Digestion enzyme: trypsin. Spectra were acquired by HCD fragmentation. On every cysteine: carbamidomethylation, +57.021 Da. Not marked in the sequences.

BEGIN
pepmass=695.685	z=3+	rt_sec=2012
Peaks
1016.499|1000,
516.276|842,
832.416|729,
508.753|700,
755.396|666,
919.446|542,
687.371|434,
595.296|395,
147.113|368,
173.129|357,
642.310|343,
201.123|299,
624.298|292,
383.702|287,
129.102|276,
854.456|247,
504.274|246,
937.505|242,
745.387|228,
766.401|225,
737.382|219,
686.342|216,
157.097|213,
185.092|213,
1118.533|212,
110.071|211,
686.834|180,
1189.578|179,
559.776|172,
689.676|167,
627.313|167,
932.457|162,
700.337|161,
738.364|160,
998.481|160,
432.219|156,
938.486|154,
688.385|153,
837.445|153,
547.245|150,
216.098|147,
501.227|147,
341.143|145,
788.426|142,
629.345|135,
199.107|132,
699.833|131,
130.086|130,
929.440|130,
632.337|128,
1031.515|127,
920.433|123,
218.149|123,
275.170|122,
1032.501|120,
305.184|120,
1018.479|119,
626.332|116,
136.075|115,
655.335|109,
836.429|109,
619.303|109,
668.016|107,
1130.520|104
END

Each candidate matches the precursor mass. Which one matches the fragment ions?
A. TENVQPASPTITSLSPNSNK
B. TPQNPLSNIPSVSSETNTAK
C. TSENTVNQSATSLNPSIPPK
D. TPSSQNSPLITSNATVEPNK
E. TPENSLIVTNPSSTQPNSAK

Option E: TPENSLIVTNPSSTQPNSAK.

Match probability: 99%
Assignments:
  147.11 y1+ +K
  218.15 y2+ +A
  305.18 y3+ +S
  516.28 y5+ +PN
  745.39 y7+ +TQ
  832.42 y8+ +S
  919.45 y9+ +S
  1016.50 y10+ +P
  508.75 y10++
  199.11 b2+ +TP
  642.31 b6+
  755.40 b7+ +I
  854.46 b8+ +V
  129.10 y1-H2O+
  130.09 y1-NH3+
  201.12 y2-NH3+
  626.33 y6-H2O+
  627.31 y6-NH3+
  998.48 y10-H2O+
  624.30 b6-H2O+
  737.38 b7-H2O+
  738.36 b7-NH3+
  837.45 b8-NH3+
  937.51 b9-H2O+
  938.49 b9-NH3+
  689.68 precursor-H2O+++
  157.10 int. PS-CO
  185.09 int. PS
  216.10 int. TN
  341.14 int. PEN
  501.23 int. PSSTQ